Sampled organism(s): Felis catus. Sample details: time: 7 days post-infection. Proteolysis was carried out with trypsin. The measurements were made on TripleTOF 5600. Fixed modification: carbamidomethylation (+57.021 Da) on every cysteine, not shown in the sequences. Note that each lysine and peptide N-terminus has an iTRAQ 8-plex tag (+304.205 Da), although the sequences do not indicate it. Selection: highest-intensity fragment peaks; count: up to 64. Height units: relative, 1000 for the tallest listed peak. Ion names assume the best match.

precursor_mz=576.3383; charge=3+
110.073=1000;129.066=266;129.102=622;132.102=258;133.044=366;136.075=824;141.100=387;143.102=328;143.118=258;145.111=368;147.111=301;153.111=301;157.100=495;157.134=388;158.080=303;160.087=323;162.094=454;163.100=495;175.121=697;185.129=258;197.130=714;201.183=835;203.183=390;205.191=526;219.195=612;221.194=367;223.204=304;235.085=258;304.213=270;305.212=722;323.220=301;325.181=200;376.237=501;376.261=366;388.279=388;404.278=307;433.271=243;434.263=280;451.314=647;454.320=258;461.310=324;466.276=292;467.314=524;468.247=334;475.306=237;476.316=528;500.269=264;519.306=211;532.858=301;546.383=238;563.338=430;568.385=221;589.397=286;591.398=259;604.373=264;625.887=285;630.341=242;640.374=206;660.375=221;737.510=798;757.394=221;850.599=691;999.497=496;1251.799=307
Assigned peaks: 737.510 [b1], 305.212 [cleaved tag], 850.599 [b2], 476.316 [b3(2+)], 467.314 [b3-H2O(2+)], 133.044 [imm(C(cam))], 532.858 [b4(2+)], 132.102 [y1], 568.385 [b5(2+)]
Putative peptide: KITIADCGQI
Probability: 90%
Other contenders: none close
Mods: only the fixed ones; Elemental formula: C61[13C]14H131N19[15N]2O22S; Mass error: +1.3 ppm; Explained intensity: 17%; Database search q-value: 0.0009